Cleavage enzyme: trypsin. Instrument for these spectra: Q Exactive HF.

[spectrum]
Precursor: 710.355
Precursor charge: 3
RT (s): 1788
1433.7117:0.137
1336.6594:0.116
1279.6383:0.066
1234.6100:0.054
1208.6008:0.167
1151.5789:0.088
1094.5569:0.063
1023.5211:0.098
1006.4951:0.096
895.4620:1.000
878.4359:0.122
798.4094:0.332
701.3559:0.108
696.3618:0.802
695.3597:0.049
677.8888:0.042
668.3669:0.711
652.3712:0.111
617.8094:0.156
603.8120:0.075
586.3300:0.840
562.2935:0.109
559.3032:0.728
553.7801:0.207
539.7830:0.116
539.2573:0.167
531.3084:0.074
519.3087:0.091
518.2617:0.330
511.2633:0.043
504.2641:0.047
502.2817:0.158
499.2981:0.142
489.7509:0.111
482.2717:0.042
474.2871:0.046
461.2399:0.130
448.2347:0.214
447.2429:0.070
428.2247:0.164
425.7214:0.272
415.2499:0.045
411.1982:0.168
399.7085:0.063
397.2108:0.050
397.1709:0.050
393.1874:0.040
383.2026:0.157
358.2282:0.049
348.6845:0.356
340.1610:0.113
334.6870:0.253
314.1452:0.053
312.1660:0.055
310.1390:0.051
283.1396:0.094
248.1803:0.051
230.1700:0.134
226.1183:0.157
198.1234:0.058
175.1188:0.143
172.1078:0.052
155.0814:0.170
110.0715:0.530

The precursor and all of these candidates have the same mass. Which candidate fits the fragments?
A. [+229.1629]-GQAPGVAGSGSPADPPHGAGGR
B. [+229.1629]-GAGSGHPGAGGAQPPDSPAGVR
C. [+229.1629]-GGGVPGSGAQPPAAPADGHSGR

B; [+229.1629]-GAGSGHPGAGGAQPPDSPAGVR. Matching b and y ions: 2 for A, 29 for B and 2 for C.

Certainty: very strong, 99%
Annotation:
y(1) 175.1188
y(5) 499.2981
y(6) 586.3300
y(7) 701.3559
y(8) 798.4094
y(8)++ 399.7085
y(9) 895.4620
y(9)++ 448.2347
y(10) 1023.5211
y(11) 1094.5569
y(12) 1151.5789
y(13) 1208.6008
y(14) 1279.6383
y(15) 1336.6594
y(16) 1433.7117
b(2) 358.2282
b(3) 415.2499
b(4) 502.2817
b(5) 559.3032
b(6) 696.3618
b(6)++ 348.6845
b(7)++ 397.2108
b(8)++ 425.7214
b(9)++ 461.2399
b(10)++ 489.7509
b(11)++ 518.2617
b(12)++ 553.7801
b(13) 1234.6100
b(13)++ 617.8094
y(5)-NH3 482.2717
y(9)-NH3 878.4359
y(10)-NH3 1006.4951
a(4) 474.2871
a(5) 531.3084
a(6) 668.3669
int(PG) 155.0814
int(QP-CO) 198.1234
int(QP) 226.1183
int(PGAG) 283.1396
int(PPD) 310.1390
int(GGAQ) 314.1452
int(PGAGG) 340.1610
int(PPDS) 397.1709
int(PGAGGA) 411.1982
Imm-H 110.0715
intact tag 230.1700